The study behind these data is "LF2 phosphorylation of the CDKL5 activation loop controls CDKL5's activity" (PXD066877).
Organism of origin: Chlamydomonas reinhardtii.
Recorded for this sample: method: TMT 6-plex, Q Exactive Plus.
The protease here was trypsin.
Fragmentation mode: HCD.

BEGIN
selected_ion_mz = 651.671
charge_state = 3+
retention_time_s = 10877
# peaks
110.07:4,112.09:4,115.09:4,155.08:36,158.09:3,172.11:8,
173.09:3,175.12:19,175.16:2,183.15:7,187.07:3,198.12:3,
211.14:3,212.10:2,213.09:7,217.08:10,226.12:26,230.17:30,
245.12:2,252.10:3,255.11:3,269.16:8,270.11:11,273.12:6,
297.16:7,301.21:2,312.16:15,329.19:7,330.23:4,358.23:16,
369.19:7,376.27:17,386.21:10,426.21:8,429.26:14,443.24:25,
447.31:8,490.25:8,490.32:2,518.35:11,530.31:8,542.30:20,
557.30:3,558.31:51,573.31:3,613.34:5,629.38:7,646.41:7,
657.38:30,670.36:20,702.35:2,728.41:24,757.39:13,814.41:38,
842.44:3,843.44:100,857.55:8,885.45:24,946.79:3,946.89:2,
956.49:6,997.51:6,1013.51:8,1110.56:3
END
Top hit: (tmt)-QAEVADPGAAGSGAVGGPGR (confidence 0.99)
PTMs: a TMT 6/10/11-plex tag on the N-terminus; Formula: C78[13C]4H134N25[15N]O29; Precursor neutral mass: 1951.991 Da; Residues the ladder does not order: P18-G19
What each peak is:
* 175.12 = y1
* 329.19 = y3
* 386.21 = y4
* 443.24 = y5
* 542.30 = y6
* 613.34 = y7
* 670.36 = y8
* 757.39 = y9
* 814.41 = y10
* 885.45 = y11
* 956.49 = y12
* 1013.51 = y13
* 1110.56 = y14
* 358.23 = b1
* 429.26 = b2
* 558.31 = b3
* 657.38 = b4
* 728.41 = b5
* 843.44 = b6
* 997.51 = b8
* 158.09 = y1-NH3
* 312.16 = y3-NH3
* 369.19 = y4-NH3
* 426.21 = y5-NH3
* 330.23 = a1
* 530.31 = a3
* 629.38 = a4
* 155.08 = int. PG
* 187.07 = int. AD
* 212.10 = int. GGP
* 213.09 = int. DP
* 226.12 = int. PGA
* 270.11 = int. DPG
* 273.12 = int. AGSG
* 297.16 = int. PGAA
* 112.09 = R-NH3 immonium
* 230.17 = intact tag